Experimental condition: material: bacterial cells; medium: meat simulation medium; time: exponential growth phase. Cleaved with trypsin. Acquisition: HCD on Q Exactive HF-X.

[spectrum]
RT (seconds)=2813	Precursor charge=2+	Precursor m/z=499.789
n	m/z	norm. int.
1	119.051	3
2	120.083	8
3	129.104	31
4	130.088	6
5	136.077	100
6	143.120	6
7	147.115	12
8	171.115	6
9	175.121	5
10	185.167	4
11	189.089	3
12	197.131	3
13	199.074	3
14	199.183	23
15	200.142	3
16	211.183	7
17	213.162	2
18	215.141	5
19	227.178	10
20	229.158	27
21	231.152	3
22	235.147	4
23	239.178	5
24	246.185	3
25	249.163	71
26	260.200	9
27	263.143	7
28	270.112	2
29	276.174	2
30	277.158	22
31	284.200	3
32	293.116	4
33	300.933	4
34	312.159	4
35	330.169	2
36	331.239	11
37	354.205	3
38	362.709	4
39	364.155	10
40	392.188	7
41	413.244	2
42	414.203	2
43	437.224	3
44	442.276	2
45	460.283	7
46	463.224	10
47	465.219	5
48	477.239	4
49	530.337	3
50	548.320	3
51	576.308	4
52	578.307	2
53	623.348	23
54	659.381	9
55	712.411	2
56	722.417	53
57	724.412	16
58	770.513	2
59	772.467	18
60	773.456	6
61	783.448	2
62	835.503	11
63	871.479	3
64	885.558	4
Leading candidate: YLVYEALK
Estimated probability: 0.99
Modified residues: none
Elemental formula: C49H75N9O13
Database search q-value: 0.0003
Observed mass: 997.563 Da
Stretches of unproven order: none
Annotation: 147.115 [y(1)] | 260.200 [y(2)] | 331.239 [y(3)] | 460.283 [y(4)] | 623.348 [y(5)] | 722.417 [y(6)] | 835.503 [y(7)] | 277.158 [b(2)] | 129.104 [y(1)-H2O] | 130.088 [y(1)-NH3] | 442.276 [y(4)-H2O] | 249.163 [a(2)] | 185.167 [internal-LV-CO] | 213.162 [internal-LV] | 235.147 [internal-VY-CO] | 263.143 [internal-VY] | 293.116 [internal-YE] | 364.155 [internal-YEA] | 392.188 [internal-VYE] | 463.224 [internal-VYEA] | 477.239 [internal-YEAL] | 136.077 [imm Y]